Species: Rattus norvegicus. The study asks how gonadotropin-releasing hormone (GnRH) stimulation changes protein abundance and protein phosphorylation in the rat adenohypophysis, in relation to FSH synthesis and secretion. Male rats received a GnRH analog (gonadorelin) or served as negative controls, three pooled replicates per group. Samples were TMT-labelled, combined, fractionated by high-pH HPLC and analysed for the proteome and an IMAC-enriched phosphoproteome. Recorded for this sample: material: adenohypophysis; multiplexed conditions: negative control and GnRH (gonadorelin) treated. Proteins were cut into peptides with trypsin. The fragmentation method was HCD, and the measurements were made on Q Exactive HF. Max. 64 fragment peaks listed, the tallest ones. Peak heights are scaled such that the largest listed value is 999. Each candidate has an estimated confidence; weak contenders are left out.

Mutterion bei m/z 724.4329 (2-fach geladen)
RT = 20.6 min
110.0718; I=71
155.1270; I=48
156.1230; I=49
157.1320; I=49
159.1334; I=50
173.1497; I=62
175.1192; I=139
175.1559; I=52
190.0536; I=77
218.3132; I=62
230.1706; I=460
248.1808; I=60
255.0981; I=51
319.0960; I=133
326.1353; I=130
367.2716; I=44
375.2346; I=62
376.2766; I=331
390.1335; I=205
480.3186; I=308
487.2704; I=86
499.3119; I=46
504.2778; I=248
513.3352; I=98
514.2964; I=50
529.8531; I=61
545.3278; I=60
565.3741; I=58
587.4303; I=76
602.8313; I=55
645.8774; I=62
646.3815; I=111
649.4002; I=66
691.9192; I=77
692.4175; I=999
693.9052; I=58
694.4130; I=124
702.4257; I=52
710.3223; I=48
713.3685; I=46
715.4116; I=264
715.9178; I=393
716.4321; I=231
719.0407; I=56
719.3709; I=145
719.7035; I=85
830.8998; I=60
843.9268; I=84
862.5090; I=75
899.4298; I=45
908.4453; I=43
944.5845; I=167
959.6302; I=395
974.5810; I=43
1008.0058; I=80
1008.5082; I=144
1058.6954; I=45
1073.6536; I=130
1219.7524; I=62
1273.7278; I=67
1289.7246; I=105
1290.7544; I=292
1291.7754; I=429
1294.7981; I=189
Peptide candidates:
1) [+229.1629]-ELK[+229.1629]DEVTR, more likely than not, 65%
2) [+229.1629]-EK[+229.1629]EVESLR, less likely, 30%
Fragment annotation under the best match:
110.0718; I=71 (none)
155.1270; I=48 (none)
156.1230; I=49 (none)
157.1320; I=49 (none)
159.1334; I=50 (none)
173.1497; I=62 (none)
175.1192; I=139 (y_1)
175.1559; I=52 (none)
190.0536; I=77 (none)
218.3132; I=62 (none)
230.1706; I=460 (intact tag)
248.1808; I=60 (none)
255.0981; I=51 (none)
319.0960; I=133 (none)
326.1353; I=130 (none)
367.2716; I=44 (none)
375.2346; I=62 (y_3)
376.2766; I=331 (none)
390.1335; I=205 (none)
480.3186; I=308 (none)
487.2704; I=86 (none)
499.3119; I=46 (none)
504.2778; I=248 (y_4)
513.3352; I=98 (none)
514.2964; I=50 (none)
529.8531; I=61 (none)
545.3278; I=60 (y_7++)
565.3741; I=58 (none)
587.4303; I=76 (none)
602.8313; I=55 (none)
645.8774; I=62 (none)
646.3815; I=111 (none)
649.4002; I=66 (none)
691.9192; I=77 (none)
692.4175; I=999 (none)
693.9052; I=58 (none)
694.4130; I=124 (none)
702.4257; I=52 (none)
710.3223; I=48 (none)
713.3685; I=46 (none)
715.4116; I=264 (none)
715.9178; I=393 (parent-NH3++)
716.4321; I=231 (none)
719.0407; I=56 (none)
719.3709; I=145 (none)
719.7035; I=85 (none)
830.8998; I=60 (none)
843.9268; I=84 (none)
862.5090; I=75 (none)
899.4298; I=45 (none)
908.4453; I=43 (none)
944.5845; I=167 (b_4)
959.6302; I=395 (none)
974.5810; I=43 (none)
1008.0058; I=80 (none)
1008.5082; I=144 (none)
1058.6954; I=45 (none)
1073.6536; I=130 (none)
1219.7524; I=62 (none)
1273.7278; I=67 (none)
1289.7246; I=105 (none)
1290.7544; I=292 (none)
1291.7754; I=429 (none)
1294.7981; I=189 (none)